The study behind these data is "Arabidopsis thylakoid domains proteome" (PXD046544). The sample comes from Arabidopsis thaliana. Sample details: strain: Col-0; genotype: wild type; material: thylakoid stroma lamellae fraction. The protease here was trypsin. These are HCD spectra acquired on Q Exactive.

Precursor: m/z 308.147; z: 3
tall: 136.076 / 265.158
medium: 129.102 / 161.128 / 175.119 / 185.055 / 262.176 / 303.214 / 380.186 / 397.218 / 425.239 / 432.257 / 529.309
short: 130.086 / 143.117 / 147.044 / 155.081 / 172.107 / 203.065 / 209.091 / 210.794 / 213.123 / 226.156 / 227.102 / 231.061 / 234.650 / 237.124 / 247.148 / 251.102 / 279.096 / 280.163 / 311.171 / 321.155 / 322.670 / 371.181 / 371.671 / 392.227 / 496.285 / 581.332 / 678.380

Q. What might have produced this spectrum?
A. YDDPEKR
Confidence in the match: 0.99

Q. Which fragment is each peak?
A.
136.076	imm Y
175.119	y1
203.065	DD-28 internal
209.091	PE-18 internal
227.102	PE internal
231.061	DD internal
251.102	a2
265.158	y4^2
279.096	b2
303.214	y2
322.670	y5^2
371.181	y6-18^2
371.671	y6-17^2
380.186	y6^2
432.257	y3
529.309	y4

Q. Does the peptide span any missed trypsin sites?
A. Yes, 1: after K6.